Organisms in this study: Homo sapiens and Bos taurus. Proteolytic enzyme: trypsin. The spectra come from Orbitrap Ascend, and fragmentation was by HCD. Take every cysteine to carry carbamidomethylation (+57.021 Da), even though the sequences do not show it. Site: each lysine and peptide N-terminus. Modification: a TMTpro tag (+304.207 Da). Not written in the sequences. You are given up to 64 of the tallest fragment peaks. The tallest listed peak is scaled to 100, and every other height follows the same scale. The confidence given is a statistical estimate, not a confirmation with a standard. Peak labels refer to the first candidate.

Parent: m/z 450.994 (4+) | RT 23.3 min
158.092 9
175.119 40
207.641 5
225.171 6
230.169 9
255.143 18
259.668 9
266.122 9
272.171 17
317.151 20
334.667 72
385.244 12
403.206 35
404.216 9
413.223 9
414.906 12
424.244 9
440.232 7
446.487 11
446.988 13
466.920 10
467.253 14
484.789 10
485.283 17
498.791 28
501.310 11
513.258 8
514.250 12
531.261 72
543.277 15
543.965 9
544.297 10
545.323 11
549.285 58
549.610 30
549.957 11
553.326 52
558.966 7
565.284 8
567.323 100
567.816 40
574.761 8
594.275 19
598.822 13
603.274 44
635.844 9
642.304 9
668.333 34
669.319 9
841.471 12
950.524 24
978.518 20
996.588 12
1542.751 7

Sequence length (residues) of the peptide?
The peptide has 14 residues.

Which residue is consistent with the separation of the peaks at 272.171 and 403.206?
The step is 131.035; methionine (M) has residue mass 131.040 and matches it.

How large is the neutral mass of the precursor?
1799.947 Da, obtained as 4 × (m/z − 1.00728).

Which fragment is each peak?
y1-NH3 at 158.092; y1 at 175.119; y2-NH3 at 255.143; b2++ at 259.668; int(HQ) at 266.122; y2 at 272.171; y5++ at 334.667; y3 at 403.206; b10+++ at 424.244; p-H2O++++ at 446.487; b11+++ at 466.920; b11+++ isotope at 467.253; b8++ at 498.791; b2-NH3 at 501.310; y4-H2O at 513.258; y4-NH3 at 514.250; y4 at 531.261; y10++ at 565.284; b9++ at 567.323; b10++ at 635.844; y5 at 668.333; b8 at 996.588

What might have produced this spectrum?
GRPGPVAGHHQMPR
Confidence in the match: very high

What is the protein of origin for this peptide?
Protein transport protein Sec31A (SEC31A, O94979, Homo sapiens), residues 812 to 825.

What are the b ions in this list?
b2, b8, b9, b10 and b11.

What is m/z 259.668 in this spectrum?
m/z 259.668: b2++, the first 2 residues (GR), charge 2+.

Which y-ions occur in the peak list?
y1, y2, y3, y4, y5 and y10.